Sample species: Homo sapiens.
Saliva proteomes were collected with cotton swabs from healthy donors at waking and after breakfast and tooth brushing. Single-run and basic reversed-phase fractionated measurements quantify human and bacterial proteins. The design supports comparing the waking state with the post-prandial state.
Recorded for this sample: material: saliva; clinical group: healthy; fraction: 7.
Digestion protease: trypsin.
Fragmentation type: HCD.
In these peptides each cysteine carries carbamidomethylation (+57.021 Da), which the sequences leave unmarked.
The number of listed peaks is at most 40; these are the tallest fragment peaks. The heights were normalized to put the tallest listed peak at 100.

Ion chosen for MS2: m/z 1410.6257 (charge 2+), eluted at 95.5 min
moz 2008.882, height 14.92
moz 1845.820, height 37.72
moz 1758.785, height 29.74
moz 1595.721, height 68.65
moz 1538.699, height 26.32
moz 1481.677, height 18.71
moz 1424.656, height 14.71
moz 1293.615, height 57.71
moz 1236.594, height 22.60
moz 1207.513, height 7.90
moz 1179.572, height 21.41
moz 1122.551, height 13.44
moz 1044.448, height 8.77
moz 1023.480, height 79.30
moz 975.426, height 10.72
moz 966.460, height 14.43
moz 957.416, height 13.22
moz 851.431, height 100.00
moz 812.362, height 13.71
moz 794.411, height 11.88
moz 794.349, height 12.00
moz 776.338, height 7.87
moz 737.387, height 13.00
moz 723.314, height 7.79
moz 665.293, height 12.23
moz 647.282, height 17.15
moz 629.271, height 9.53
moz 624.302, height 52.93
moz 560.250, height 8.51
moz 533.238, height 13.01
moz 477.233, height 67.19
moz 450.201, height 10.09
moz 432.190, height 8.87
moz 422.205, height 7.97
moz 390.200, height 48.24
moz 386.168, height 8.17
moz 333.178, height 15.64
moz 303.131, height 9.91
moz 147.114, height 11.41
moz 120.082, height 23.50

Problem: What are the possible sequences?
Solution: {"FSSGATGGFYSYGGGMGGGVGDGGLFSGGEK": "almost certain, 99%"}

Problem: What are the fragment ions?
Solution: y(1) at 147.114, y(3) at 333.178, y(4) at 390.200, y(5) at 477.233, y(6) at 624.302, y(7) at 737.387, y(8) at 794.411, y(9) at 851.431, y(10) at 966.460, y(11) at 1023.480, y(12) at 1122.551, y(13) at 1179.572, y(14) at 1236.594, y(15) at 1293.615, y(16) at 1424.656, y(17) at 1481.677, y(18) at 1538.699, y(19) at 1595.721, y(20) at 1758.785, y(21) at 1845.820, y(22) at 2008.882, b(5) at 450.201, b(8) at 665.293, b(9) at 812.362, b(10) at 975.426, b(5)-18 at 432.190, b(6)-18 at 533.238, b(8)-18 at 647.282, b(9)-18 at 794.349, b(10)-18 at 957.416, b(11)-18 at 1044.448, b(12)-18 at 1207.513, a(5) at 422.205, internal SSGA at 303.131, F immonium at 120.082